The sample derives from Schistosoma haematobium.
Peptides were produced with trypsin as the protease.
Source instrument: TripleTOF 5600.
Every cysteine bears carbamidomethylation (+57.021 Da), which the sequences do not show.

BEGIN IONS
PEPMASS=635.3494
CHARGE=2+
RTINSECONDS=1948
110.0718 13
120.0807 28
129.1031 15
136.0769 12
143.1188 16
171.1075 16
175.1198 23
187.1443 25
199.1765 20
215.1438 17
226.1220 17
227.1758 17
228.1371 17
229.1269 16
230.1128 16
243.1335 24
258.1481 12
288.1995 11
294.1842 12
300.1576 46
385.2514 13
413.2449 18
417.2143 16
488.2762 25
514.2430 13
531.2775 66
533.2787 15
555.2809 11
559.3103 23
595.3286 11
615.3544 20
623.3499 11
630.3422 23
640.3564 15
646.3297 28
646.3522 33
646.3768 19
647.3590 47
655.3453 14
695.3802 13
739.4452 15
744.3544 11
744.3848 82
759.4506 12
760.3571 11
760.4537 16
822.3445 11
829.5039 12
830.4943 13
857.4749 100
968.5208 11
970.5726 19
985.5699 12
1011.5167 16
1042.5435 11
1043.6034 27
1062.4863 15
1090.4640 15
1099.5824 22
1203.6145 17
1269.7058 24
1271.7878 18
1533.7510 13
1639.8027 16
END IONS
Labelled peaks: {"y1": 175.12, "y4": 531.28, "y5": 630.34, "y6": 744.38, "y7": 857.47, "y8": 970.57, "y9": 1099.58, "b3": 300.16, "b4": 413.24, "b6": 640.36, "b7": 739.45, "y4-NH3": 514.24, "b6-NH3": 623.35, "a2": 143.12, "precursor": 1269.71}
Top candidate: VAEILNVPQMR 99%
Mass error: -5.4 ppm
Share of listed intensity explained: 37%
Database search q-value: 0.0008
Protein match: NADH dehydrogenase flavoprotein subunit 2 (NDUFV2_1, A0A922IJE5)
Measured neutral mass: 1268.684 Da